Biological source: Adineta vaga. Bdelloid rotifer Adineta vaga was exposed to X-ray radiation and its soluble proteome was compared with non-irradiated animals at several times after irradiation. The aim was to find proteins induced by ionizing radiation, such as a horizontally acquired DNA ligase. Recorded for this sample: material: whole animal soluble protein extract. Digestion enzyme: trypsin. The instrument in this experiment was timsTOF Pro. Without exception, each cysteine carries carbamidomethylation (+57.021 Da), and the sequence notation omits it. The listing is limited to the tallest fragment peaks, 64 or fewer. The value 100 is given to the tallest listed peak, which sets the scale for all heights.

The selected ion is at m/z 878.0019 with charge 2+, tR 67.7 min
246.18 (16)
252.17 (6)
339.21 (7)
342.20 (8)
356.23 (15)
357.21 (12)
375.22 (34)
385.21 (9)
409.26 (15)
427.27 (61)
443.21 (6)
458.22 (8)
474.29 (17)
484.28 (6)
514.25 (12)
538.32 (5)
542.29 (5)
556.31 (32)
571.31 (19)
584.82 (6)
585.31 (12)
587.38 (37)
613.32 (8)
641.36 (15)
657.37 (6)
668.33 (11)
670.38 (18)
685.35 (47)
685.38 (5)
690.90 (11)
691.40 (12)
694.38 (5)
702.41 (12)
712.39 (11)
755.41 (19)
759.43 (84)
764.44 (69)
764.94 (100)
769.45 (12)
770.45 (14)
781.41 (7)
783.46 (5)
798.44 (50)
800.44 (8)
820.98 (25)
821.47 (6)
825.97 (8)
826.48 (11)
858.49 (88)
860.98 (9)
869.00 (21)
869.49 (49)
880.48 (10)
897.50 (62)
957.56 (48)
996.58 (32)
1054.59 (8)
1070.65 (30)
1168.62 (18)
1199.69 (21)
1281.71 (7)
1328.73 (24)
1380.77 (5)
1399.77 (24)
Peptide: NLKAEELVVGDLVEVK
How sure: 99%
Alternative assignments: nothing close
Precursor mass error: +3.8 ppm | Cleavages seen: 14 of 15 | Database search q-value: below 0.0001 | Residues whose order the peaks leave open: V15-K16
Peak assignments:
y14++ 13C	764.94
y8	858.49
y7	759.43
y14++	764.44
b8	897.50
b4	427.27
b7	798.44
precursor-NH3++	869.49
y9	957.56
b6	685.35
y5	587.38
y3	375.22
b5	556.31
b9	996.58
y10	1070.65
y15++	820.98
y12	1328.73
y13	1399.77
precursor-H2O++	869.00
y11	1199.69
b14++	755.41
b11	1168.62
y4	474.29
y2	246.18
b12++	641.36
b3	356.23
b4-H2O	409.26
a7	770.45
b13++ 13C	691.40
y6	702.41
y3-H2O	357.21
b13++	690.90
b6-NH3	668.33
b8-NH3	880.48
int KAEE	458.22
int ELV	342.20
b3-NH3	339.21
b12	1281.71
b7-NH3	781.41
b11++	584.82
int AEEL	443.21
b13	1380.77
y6-NH3	685.38